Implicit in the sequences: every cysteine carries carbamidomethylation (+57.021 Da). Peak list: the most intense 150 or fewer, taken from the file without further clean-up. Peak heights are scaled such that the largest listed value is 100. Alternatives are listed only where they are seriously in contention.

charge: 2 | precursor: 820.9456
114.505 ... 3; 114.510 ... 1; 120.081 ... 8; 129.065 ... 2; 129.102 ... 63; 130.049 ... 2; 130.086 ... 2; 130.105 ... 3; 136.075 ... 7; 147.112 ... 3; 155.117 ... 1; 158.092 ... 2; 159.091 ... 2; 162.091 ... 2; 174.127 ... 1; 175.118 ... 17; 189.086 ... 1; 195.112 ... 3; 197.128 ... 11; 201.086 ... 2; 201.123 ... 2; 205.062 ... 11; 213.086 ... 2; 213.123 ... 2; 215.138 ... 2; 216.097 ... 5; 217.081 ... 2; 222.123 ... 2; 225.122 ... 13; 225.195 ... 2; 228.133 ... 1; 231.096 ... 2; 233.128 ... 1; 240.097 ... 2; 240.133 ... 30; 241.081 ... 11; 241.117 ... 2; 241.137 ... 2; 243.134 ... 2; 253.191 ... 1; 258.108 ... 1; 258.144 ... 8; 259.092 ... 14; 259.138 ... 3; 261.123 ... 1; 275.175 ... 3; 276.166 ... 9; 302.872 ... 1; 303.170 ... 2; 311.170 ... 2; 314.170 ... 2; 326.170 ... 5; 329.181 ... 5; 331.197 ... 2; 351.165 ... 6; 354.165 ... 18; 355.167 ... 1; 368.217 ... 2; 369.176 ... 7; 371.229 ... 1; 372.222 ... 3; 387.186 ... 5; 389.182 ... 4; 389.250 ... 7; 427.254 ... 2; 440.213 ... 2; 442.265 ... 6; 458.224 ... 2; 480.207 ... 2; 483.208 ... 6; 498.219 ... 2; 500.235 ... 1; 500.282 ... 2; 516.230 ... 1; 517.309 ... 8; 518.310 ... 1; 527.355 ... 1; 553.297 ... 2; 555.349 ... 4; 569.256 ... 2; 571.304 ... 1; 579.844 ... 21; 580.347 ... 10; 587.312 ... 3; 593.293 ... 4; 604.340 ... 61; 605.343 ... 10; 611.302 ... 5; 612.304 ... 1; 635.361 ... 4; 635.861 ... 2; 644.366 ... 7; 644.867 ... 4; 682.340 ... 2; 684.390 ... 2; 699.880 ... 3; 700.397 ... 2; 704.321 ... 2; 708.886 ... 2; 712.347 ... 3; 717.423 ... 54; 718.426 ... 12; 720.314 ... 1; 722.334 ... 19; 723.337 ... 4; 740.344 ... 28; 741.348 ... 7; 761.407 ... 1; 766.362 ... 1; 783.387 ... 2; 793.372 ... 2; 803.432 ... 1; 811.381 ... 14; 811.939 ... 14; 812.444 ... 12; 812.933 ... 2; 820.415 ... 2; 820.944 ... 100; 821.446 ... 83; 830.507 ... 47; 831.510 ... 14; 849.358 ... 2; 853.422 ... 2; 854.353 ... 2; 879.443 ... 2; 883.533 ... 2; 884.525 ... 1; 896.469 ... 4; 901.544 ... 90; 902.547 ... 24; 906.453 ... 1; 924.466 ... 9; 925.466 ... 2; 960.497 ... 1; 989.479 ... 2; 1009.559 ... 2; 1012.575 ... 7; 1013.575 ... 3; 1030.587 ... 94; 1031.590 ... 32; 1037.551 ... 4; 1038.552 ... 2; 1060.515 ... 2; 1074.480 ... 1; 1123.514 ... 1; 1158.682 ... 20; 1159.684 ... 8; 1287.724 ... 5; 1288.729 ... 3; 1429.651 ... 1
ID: [-17.0265]-QLEEKEALISQLTR
Reliability: 0.99
Next best: none found
Modifications: cyclisation to pyroglutamate on the N-terminus | Monoisotopic mass: 1639.8781 Da | Bond coverage: 12 of 13 | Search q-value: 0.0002 | Protein: Myosin-6 (Myh6, Q02566) | Position in protein: 1292-1305 | Observed mass: 1639.877 Da
Ion assignments:
y1: 175.118
y2: 276.166
y3: 389.250
y4: 517.309
y5: 604.340
y6: 717.423
y7: 830.507
y8: 901.544
y9: 1030.587
y10: 1158.682
y10 2+: 579.844
y11: 1287.724
y11 2+: 644.366
y12 2+: 708.886
b2: 225.122
b3: 354.165
b4: 483.208
b5: 611.302
b6: 740.344
b7: 811.381
b8: 924.466
b9: 1037.551
y1-NH3: 158.092
y2-NH3: 259.138
y3-NH3: 372.222
y4-NH3: 500.282
y5-NH3: 587.312
y6-NH3: 700.397
y8-H2O: 883.533
y8-NH3: 884.525
y9-H2O: 1012.575
y11-H2O 2+: 635.361
y12-H2O 2+: 699.880
b5-H2O: 593.293
b6-H2O: 722.334
b7-H2O: 793.372
b8-H2O: 906.453
a2: 197.128
a3: 326.170
a6: 712.347
a7: 783.387
a8: 896.469
a9: 1009.559
precursor-H2O 2+: 811.939
precursor 2+: 820.944
int EA: 201.086
int IS: 201.123
int LT: 215.138
int SQ: 216.097
int EE-CO: 231.096
int EK-H2O: 240.133
int EE-H2O: 241.081
int LE: 243.134
int EK: 258.144
int EE: 259.092
int KEA-H2O: 311.170
int EAL: 314.170
int KEA: 329.181
int EEK-H2O: 369.176
int EEK: 387.186
int EALI: 427.254
int KEAL: 442.265
int EKEA: 458.224
int EEKE: 516.230
int EK-H2O M+1: 241.137
b3 M+1: 355.167
y4 M+1: 518.310
y10 2+ M+1: 580.347
y5 M+1: 605.343
b5 M+1: 612.304
y11-H2O 2+ M+1: 635.861
y11 2+ M+1: 644.867
y6 M+1: 718.426
b6-H2O M+1: 723.337
b6 M+1: 741.348
precursor-H2O 2+ M+1: 812.444
precursor 2+ M+1: 821.446
y7 M+1: 831.510
y8 M+1: 902.547
b8 M+1: 925.466
y9-H2O M+1: 1013.575
y9 M+1: 1031.590
b9 M+1: 1038.552
y10 M+1: 1159.684
y11 M+1: 1288.729

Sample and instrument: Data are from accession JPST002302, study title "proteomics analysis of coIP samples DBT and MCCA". Taxonomy: Mus musculus. Experimental condition: genotype: wild type; treatment: anti-MCCA antibody pull-down. The peptides come from proteins digested with trypsin. Spectra were recorded on Q Exactive using HCD fragmentation.